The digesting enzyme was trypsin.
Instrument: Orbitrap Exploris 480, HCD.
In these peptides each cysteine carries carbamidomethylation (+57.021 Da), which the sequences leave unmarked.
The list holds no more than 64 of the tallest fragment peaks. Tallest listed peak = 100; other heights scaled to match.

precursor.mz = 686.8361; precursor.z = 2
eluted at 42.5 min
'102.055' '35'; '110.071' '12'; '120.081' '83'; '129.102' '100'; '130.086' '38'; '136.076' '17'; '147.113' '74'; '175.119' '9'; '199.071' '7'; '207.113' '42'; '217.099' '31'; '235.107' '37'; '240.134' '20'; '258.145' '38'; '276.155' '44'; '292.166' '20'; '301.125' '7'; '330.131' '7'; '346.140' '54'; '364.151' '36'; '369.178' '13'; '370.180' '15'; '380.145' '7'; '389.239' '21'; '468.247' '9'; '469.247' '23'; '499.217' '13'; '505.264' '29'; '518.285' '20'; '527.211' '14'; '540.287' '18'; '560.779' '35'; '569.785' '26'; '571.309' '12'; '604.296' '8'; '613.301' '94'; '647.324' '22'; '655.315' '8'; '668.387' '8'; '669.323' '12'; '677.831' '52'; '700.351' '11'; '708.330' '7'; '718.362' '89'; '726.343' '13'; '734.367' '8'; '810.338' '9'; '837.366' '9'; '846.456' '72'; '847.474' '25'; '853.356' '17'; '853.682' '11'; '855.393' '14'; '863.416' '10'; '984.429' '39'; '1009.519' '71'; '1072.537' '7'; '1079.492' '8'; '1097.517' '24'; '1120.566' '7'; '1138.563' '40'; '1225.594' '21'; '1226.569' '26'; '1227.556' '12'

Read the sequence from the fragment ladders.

Neutral mass 1371.658 Da (precursor m/z 686.8361, 2+).

Series: y; read from: C-terminus; start: water plus a proton (19.018):
y1 147.113: +128.095 = K
y2 276.155: +129.042 = E
y3 389.239: +113.084 = L/I
y4 518.285: +129.046 = E
y5 647.324: +129.039 = E
y6 718.362: +71.038 = A
y7 846.456: +128.094 = K
y8 1009.519: +163.063 = Y
y9 1138.563: +129.044 = E
y10 1225.594: +87.031 = S
The gap from the last y ion to the whole peptide (MH+) is 147.07, which corresponds to F

b ladder, read from the N-terminal end, beginning with a proton (1.007):
b2 235.107: +234.100 = a gap consistent with A + Y, or F + S, or H + P
b3 364.151: +129.044 = E
b4 527.211: +163.060 = Y
b5 655.315: +128.104 = K
b6 726.343: +71.028 = A
b7 855.393: +129.050 = E
b8 984.429: +129.036 = E
b9 1097.517: +113.088 = L/I
The gap from the last b ion to the whole peptide (MH+, less water) is 257.14, which corresponds to a gap consistent with E + K, or R + T

FSEYKAEEIEK is the matched peptide, and its calculated mass is 1371.656 Da. The steps do not tell L from I, so the letters chosen there are not shown by the ladders.

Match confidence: high
Ions assigned: 102.055 [immonium E], 120.081 [immonium F], 129.102 [y1-H2O], 130.086 [y1-NH3], 136.076 [immonium Y], 147.113 [y1], 207.113 [a2], 217.099 [b2-H2O], 235.107 [b2], 258.145 [y2-H2O], 276.155 [y2], 292.166 [int(YK)], 330.131 [int(AEE)], 346.140 [b3-H2O], 364.151 [b3], 380.145 [int(SEY)], 389.239 [y3], 499.217 [a4], 505.264 [y8++], 518.285 [y4], 527.211 [b4], 560.779 [y9-H2O++], 569.785 [y9++], 604.296 [y10-H2O++], 613.301 [y10++], 647.324 [y5], 655.315 [b5], 677.831 [parent-H2O++], 700.351 [y6-H2O], 708.330 [b6-H2O], 718.362 [y6], 726.343 [b6], 846.456 [y7], 855.393 [b7], 984.429 [b8], 1009.519 [y8], 1097.517 [b9], 1138.563 [y9], 1225.594 [y10]